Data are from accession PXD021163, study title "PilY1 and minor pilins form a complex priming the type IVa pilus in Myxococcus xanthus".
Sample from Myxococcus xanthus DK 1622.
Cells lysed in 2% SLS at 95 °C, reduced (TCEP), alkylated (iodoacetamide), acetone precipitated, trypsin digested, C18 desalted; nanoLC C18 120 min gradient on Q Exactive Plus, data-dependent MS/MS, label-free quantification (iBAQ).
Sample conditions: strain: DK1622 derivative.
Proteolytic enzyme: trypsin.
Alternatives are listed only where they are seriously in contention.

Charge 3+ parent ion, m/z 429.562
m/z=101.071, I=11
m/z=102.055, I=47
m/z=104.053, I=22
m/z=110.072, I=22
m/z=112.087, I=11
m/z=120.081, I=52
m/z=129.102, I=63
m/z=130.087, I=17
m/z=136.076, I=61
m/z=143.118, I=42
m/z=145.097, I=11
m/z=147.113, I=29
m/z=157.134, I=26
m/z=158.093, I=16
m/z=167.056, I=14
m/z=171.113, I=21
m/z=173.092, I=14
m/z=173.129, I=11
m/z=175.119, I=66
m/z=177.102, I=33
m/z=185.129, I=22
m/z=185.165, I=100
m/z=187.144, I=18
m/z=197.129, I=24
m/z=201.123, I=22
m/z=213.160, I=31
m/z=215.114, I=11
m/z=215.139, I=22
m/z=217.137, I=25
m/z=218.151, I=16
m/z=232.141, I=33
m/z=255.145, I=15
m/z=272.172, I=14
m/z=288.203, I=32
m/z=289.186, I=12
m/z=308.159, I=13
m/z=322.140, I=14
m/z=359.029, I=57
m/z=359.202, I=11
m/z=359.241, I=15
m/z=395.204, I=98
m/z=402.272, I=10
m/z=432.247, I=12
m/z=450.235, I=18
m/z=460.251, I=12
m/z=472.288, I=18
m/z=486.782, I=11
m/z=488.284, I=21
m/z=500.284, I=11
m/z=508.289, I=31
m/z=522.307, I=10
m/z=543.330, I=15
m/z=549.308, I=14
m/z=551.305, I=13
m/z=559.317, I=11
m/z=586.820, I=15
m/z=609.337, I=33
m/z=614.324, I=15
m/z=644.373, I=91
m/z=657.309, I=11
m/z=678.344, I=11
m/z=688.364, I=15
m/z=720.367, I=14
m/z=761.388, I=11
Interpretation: KTGYVETLYGR (99%)
Molecular formula: C58H91N15O18
Calculated monoisotopic mass: 1285.6667 Da
Cleavages seen: 7 of 10
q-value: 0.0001
Protein match: DNA polymerase I (polA, Q1D7R1)
Protein positions: 791-801
Species: Myxococcus xanthus
Precursor neutral mass: 1285.664 Da
Order not fixed by the main ion series: K1-Y4
Peak assignments:
m/z=101.071, I=11 = ?
m/z=102.055, I=47 = imm. E
m/z=104.053, I=22 = ?
m/z=110.072, I=22 = ?
m/z=112.087, I=11 = imm. R-17
m/z=120.081, I=52 = ?
m/z=129.102, I=63 = ?
m/z=130.087, I=17 = ?
m/z=136.076, I=61 = imm. Y
m/z=143.118, I=42 = ?
m/z=145.097, I=11 = ?
m/z=147.113, I=29 = ?
m/z=157.134, I=26 = ?
m/z=158.093, I=16 = y1-17
m/z=167.056, I=14 = ?
m/z=171.113, I=21 = ?
m/z=173.092, I=14 = ?
m/z=173.129, I=11 = ?
m/z=175.119, I=66 = y1
m/z=177.102, I=33 = ?
m/z=185.129, I=22 = ?
m/z=185.165, I=100 = ?
m/z=187.144, I=18 = ?
m/z=197.129, I=24 = ?
m/z=201.123, I=22 = ?
m/z=213.160, I=31 = ?
m/z=215.114, I=11 = y2-17
m/z=215.139, I=22 = ?
m/z=217.137, I=25 = ?
m/z=218.151, I=16 = ?
m/z=232.141, I=33 = y2
m/z=255.145, I=15 = ?
m/z=272.172, I=14 = ?
m/z=288.203, I=32 = ?
m/z=289.186, I=12 = ?
m/z=308.159, I=13 = ?
m/z=322.140, I=14 = int. TGY
m/z=359.029, I=57 = ?
m/z=359.202, I=11 = ?
m/z=359.241, I=15 = ?
m/z=395.204, I=98 = y3
m/z=402.272, I=10 = ?
m/z=432.247, I=12 = ?
m/z=450.235, I=18 = b4
m/z=460.251, I=12 = ?
m/z=472.288, I=18 = ?
m/z=486.782, I=11 = ?
m/z=488.284, I=21 = ?
m/z=500.284, I=11 = ?
m/z=508.289, I=31 = y4
m/z=522.307, I=10 = ?
m/z=543.330, I=15 = ?
m/z=549.308, I=14 = b5
m/z=551.305, I=13 = ?
m/z=559.317, I=11 = ?
m/z=586.820, I=15 = ?
m/z=609.337, I=33 = y5
m/z=614.324, I=15 = ?
m/z=644.373, I=91 = ?
m/z=657.309, I=11 = ?
m/z=678.344, I=11 = b6
m/z=688.364, I=15 = ?
m/z=720.367, I=14 = y6-18
m/z=761.388, I=11 = b7-18